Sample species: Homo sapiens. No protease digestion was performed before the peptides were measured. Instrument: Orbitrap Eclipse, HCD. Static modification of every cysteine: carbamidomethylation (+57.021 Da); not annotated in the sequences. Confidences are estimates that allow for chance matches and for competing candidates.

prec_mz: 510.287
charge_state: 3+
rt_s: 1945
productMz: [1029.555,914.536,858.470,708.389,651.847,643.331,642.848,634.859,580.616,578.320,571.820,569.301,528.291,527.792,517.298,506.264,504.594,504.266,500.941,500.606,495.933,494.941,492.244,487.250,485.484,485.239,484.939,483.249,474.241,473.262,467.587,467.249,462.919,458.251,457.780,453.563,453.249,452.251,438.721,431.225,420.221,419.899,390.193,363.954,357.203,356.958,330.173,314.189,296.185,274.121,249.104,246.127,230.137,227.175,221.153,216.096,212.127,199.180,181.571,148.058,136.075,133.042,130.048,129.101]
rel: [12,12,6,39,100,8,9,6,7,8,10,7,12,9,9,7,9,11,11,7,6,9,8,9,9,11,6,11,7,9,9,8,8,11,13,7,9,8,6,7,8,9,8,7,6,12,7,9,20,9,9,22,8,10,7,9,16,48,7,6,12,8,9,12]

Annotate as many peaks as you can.
* 148.06 = y1
* 249.10 = y2
* 914.54 = y8
* 457.78 = y8 2+
* 1029.56 = y9
* 571.82 = y10 2+
* 651.85 = y11 2+
* 708.39 = y12 2+
* 227.18 = b2
* 130.05 = y1-H2O
* 642.85 = y11-H2O 2+
* 643.33 = y11-NH3 2+
* 199.18 = a2
* 133.04 = imm. C(cam)

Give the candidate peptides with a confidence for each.
1) LLCLDGKRKPVTE 99%

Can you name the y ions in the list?
y1, y2, y8, y9, y10, y11 and y12.

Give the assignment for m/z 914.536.
At m/z 914.536: y8, corresponding to the last 8 residues (GKRKPVTE), charge 1+.

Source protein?
Lactotransferrin (LTF, P02788), residues 592 to 604.